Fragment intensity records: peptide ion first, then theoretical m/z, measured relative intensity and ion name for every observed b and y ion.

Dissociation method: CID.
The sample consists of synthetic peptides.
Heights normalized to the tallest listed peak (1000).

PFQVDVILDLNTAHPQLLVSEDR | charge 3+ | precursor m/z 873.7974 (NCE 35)
(245.128 2)[b2+] (253.614 6)[y4++] (290.146 17)[y2+] (303.148 2)[y5++] (359.690 11)[y6++]
(373.187 219)[b3+] (416.232 5)[y7++] (419.188 4)[y3+] (472.255 118)[b4+] (480.261 8)[y8++]
(506.221 27)[y4+] (587.282 214)[b5+] (597.317 56)[y10++] (605.289 41)[y5+] (632.836 35)[y11++]
(683.360 105)[y12++] (686.351 169)[b6+] (718.373 36)[y6+] (740.381 217)[y13++] (782.412 117)[b14++]
(796.923 353)[y14++] (799.435 265)[b7+] (831.457 68)[y7+] (854.437 598)[y15++] (894.968 24)[b16++]
(910.979 778)[y16++] (912.519 204)[b8+] (951.510 26)[b17++] (959.516 43)[y8+] (967.521 936)[y17++]
(1008.052 46)[b18++] (1017.055 521)[y18++] (1027.546 68)[b9+] (1056.568 318)[y9+] (1057.586 149)[b19++]
(1074.568 1000)[y19++] (1101.102 7)[b20++] (1124.103 450)[y20++] (1140.630 37)[b10+] (1165.623 16)[b21++]
(1188.132 596)[y21++] (1193.627 74)[y10+] (1223.137 70)[b22++] (1254.673 25)[b11+] (1261.666 145)[y22++]
(1264.664 29)[y11+] (1355.721 9)[b12+] (1365.712 17)[y12+] (1426.758 8)[b13+] (1479.755 12)[y13+]
(1563.817 15)[b14+] (1592.839 8)[y14+] (1707.866 5)[y15+] (1820.950 1)[y16+]

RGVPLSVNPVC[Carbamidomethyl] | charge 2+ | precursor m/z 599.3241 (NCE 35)
(179.048 148)[y1+] (214.130 6)[b2+] (262.171 1)[b5++] (278.117 17)[y2+] (305.687 2)[b6++]
(313.198 151)[b3+] (355.221 8)[b7++] (375.170 409)[y3+] (410.251 9)[b4+] (412.243 77)[b8++]
(460.769 410)[b9++] (489.213 382)[y4+] (510.303 639)[b10++] (523.335 113)[b5+] (588.281 25)[y5+]
(610.367 41)[b6+] (675.313 79)[y6+] (709.436 415)[b7+] (788.397 6)[y7+] (823.478 658)[b8+]
(885.450 187)[y8+] (920.531 12)[b9+] (984.518 6)[y9+] (1019.600 1000)[b10+] (1041.540 6)[y10+]

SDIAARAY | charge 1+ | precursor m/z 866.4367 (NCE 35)
(253.118 1)[y2+] (316.150 9)[b3+] (387.187 11)[b4+] (409.219 10)[y3+] (458.225 15)[b5+]
(480.257 12)[y4+] (551.294 15)[y5+] (614.326 110)[b6+] (664.378 1000)[y6+] (685.363 71)[b7+]
(779.405 6)[y7+]

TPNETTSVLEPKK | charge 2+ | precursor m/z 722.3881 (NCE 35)
(275.208 16)[y2+] (313.151 17)[b3+] (357.231 5)[y6++] (372.261 437)[y3+] (442.193 119)[b4+]
(451.271 8)[y8++] (501.303 122)[y4+] (543.241 67)[b5+] (566.316 17)[y10++] (614.387 258)[y5+]
(623.338 437)[y11++] (644.289 21)[b6+] (649.335 31)[b12++] (671.864 500)[y12++] (713.456 1000)[y6+]
(731.321 12)[b7+] (800.488 176)[y7+] (830.389 41)[b8+] (901.535 291)[y8+] (943.473 57)[b9+]
(1002.583 450)[y9+] (1072.516 224)[b10+] (1131.626 167)[y10+] (1169.568 9)[b11+] (1245.668 156)[y11+]
(1297.663 34)[b12+] (1342.721 3)[y12+]

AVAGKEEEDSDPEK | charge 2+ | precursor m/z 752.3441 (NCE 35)
(242.150 8)[b3+] (276.155 27)[y2+] (299.171 17)[b4+] (343.179 1)[b7++] (373.208 941)[y3+]
(407.701 1)[b8++] (410.172 3)[y7++] (427.266 49)[b5+] (465.214 1)[b9++] (474.693 1)[y8++]
(488.235 38)[y4+] (539.215 13)[y9++] (556.309 89)[b6+] (566.244 2)[b11++] (575.267 402)[y5+]
(603.262 79)[y10++] (614.770 8)[b12++] (631.773 236)[y11++] (667.291 756)[y12++] (679.291 6)[b13++]
(685.352 76)[b7+] (690.294 160)[y6+] (716.826 76)[y13++] (814.394 92)[b8+] (819.337 141)[y7+]
(929.421 365)[b9+] (948.379 231)[y8+] (1016.453 35)[b10+] (1077.422 437)[y9+] (1131.480 1000)[b11+]
(1205.517 54)[y10+] (1228.533 4)[b12+] (1262.538 103)[y11+] (1333.575 124)[y12+] (1357.575 73)[b13+]

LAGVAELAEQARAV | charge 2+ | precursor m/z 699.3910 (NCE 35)
(242.150 15)[b3+] (341.218 54)[b4+] (345.224 125)[y3+] (412.255 34)[b5+] (416.262 110)[y4+]
(429.246 4)[y8++] (493.767 5)[y9++] (529.285 3)[y10++] (541.298 76)[b6+] (544.320 97)[y5+]
(578.820 10)[y11++] (605.333 1000)[b12++] (607.330 32)[y12++] (640.852 503)[b13++] (654.382 136)[b7+]
(673.363 170)[y6+] (725.419 102)[b8+] (744.400 192)[y7+] (854.462 70)[b9+] (857.484 94)[y8+]
(982.520 102)[b10+] (986.527 91)[y9+] (1053.557 153)[b11+] (1057.564 174)[y10+] (1156.632 4)[y11+]
(1209.659 32)[b12+] (1213.654 13)[y12+] (1280.696 3)[b13+] (1284.691 2)[y13+]

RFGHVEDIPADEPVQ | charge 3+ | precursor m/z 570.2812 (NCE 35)
(181.103 1)[b3++] (246.145 11)[y2+] (304.177 1)[b2+] (343.198 203)[y3+] (361.198 1)[b3+]
(363.688 1)[b6++] (421.201 20)[b7++] (472.240 27)[y4+] (477.743 247)[b8++] (498.257 3)[b4+]
(526.270 12)[b9++] (561.788 33)[b10++] (587.267 19)[y5+] (597.326 2)[b5+] (619.302 105)[b11++]
(658.304 3)[y6+] (674.823 5)[y12++] (683.823 1000)[b12++] (726.368 1)[b6+] (732.349 49)[b13++]
(755.357 82)[y7+] (781.884 880)[b14++] (841.395 9)[b7+] (868.441 1)[y8+] (954.479 39)[b8+]
(983.468 1)[y9+] (1112.511 1)[y10+] (1122.569 1)[b10+] (1237.596 4)[b11+] (1366.639 2)[b12+]

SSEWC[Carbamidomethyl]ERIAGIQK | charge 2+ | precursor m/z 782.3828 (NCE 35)
(275.171 103)[y2+] (304.114 25)[b3+] (388.255 39)[y3+] (393.253 18)[y7++] (445.277 242)[y4+]
(457.775 41)[y8++] (468.187 27)[b7++] (490.193 60)[b4+] (516.314 173)[y5+] (524.729 25)[b8++]
(537.790 41)[y9++] (560.248 37)[b9++] (588.759 46)[b10++] (629.398 108)[y6+] (630.830 776)[y10++]
(645.301 71)[b11++] (650.224 61)[b5+] (695.351 240)[y11++] (709.330 130)[b12++] (785.499 48)[y7+]
(914.542 158)[y8+] (935.368 215)[b7+] (1048.452 303)[b8+] (1074.572 213)[y9+] (1119.489 622)[b9+]
(1176.510 307)[b10+] (1260.652 85)[y10+] (1289.594 1000)[b11+] (1389.694 44)[y11+] (1417.653 385)[b12+]